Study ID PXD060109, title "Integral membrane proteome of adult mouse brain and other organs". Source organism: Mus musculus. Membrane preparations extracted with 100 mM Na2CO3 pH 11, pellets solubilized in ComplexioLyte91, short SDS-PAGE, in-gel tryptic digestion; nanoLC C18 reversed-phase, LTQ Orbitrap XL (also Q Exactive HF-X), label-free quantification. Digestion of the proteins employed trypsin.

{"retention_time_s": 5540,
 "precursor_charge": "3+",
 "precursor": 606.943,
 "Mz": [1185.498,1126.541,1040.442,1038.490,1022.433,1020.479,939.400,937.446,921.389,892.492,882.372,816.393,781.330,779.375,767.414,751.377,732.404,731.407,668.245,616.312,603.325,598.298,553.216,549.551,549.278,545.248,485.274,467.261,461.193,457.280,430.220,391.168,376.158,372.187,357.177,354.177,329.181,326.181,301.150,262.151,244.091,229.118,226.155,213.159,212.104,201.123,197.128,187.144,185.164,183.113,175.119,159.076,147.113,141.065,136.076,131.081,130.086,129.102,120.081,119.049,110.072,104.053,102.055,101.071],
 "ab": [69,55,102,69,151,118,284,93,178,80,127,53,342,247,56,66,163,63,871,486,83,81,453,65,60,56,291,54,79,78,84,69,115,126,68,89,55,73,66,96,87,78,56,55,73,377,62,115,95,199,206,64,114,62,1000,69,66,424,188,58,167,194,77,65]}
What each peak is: [(175.119, "y1 +R"), (553.216, "y3 +C[+57.0215]W[+31.9898]"), (668.245, "y4 +D"), (781.330, "y5 +L"), (391.168, "y5(2+)"), (882.372, "y6 +T"), (939.400, "y7 +G"), (1040.442, "y8 +T"), (372.187, "b4"), (485.274, "b5 +I"), (616.312, "b6 +M"), (779.375, "b7 +Y"), (937.446, "b9 +TG"), (1038.490, "b10 +T"), (376.158, "y2-17"), (921.389, "y7-18"), (461.193, "y7-18(2+)"), (1022.433, "y8-18"), (1185.498, "y9-18"), (120.081, "b3-18(2+)"), (354.177, "b4-18"), (467.261, "b5-18"), (598.298, "b6-18"), (1020.479, "b10-18"), (457.280, "a5"), (751.377, "a7"), (131.081, "int(TG-28)"), (141.065, "int(TG-18)"), (159.076, "int(TG)"), (201.123, "int(DI-28)"), (229.118, "int(DI)"), (244.091, "int(GAD)"), (357.177, "int(GADI)"), (104.053, "immonium M"), (136.076, "immonium Y")]
Top candidate: KGADIMYTGTLDC[+57.0215]W[+31.9898]R
Confidence in the match: 0.90
Modified residues: carbamidomethylation on C13 and dioxidation on W14
Elemental formula: C77H119N21O26S2
Theoretical neutral mass: 1817.8077 Da
Explained intensity: 72%
Bond coverage: 10 of 14
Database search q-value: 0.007
Protein match: ADP/ATP translocase 1 (Slc25a4, P48962)
Protein's organism: Mus musculus